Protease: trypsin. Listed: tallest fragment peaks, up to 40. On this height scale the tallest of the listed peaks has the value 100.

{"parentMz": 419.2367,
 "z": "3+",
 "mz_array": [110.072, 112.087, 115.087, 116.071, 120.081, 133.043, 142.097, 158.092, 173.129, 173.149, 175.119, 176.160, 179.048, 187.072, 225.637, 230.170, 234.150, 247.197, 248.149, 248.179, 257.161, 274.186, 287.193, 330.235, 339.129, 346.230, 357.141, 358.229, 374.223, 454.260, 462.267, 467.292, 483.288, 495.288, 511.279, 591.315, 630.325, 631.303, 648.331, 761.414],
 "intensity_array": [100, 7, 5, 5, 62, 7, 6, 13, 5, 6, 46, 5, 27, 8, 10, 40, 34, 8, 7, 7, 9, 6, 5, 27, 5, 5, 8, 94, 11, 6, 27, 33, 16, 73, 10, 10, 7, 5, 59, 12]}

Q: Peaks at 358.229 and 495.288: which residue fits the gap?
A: The gap comes to 137.059. The residue that fits is histidine (H), residue mass 137.059.

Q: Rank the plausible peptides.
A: (tmt)-QHLGESTVR (99%)

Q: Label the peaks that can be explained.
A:
| m/z | ion |
|---|---|
| 175.119 | y1 |
| 274.186 | y2 |
| 462.267 | y4 |
| 591.315 | y5 |
| 648.331 | y6 |
| 761.414 | y7 |
| 358.229 | b1 |
| 495.288 | b2 |
| 248.149 | b2^2 |
| 158.092 | y1-NH3 |
| 257.161 | y2-NH3 |
| 630.325 | y6-H2O |
| 631.303 | y6-NH3 |
| 330.235 | a1 |
| 467.292 | a2 |
| 187.072 | int GE |
| 110.072 | imm(H) |
| 112.087 | imm(R-NH3) |
| 230.170 | intact tag |

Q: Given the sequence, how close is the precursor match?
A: The theoretical m/z is 419.2367, which gives an error of -0.1 ppm.

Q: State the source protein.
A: ATP synthase F(1) complex subunit beta, mitochondrial (ATP5F1B, P06576), residues 101 to 109.